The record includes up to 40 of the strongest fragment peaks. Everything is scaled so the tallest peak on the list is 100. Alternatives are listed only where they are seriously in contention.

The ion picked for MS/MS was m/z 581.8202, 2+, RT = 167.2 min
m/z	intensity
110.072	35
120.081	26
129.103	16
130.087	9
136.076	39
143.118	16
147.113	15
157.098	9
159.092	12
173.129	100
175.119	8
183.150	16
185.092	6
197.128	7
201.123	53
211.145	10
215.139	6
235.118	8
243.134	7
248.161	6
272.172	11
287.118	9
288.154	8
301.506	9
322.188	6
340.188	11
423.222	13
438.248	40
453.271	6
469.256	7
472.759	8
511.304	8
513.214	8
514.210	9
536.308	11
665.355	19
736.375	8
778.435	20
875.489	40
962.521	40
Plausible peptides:
1. SLSPLQ(deam)LFEK (prob. 0.99)
Elemental formula: C54H87N11O17 | Error: -2.0 ppm | Share of listed intensity explained: 71% | Bonds covered: 7 of 9 | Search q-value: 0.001 | Protein: Tryptophan--tRNA ligase, cytoplasmic (WARS, E1C2Z5) | Position in protein: 11-20 | Protein's organism: Gallus gallus | Observed mass: 1161.626 Da
Matched peaks:
mz,ion
120.08,imm(F)
129.10,y1-H2O
130.09,y1-NH3
147.11,y1
157.10,int SP-CO
173.13,a2
183.15,int PL-CO
185.09,int SP
201.12,b2
211.15,int PL
215.14,int LQ(deam)-CO
243.13,int LQ(deam)
288.15,b3
340.19,int PLQ(deam)
423.22,y3
438.25,y7(2+)
453.27,int PLQ(deam)L
472.76,y8-H2O(2+)
536.31,y4
665.36,y5
778.44,y6
875.49,y7
962.52,y8

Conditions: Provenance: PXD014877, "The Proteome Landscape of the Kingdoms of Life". Sample details: organism: Gallus gallus; fraction: high-pH fraction 7. Proteolysis was carried out with trypsin. Which instrument and fragmentation? Q Exactive and HCD.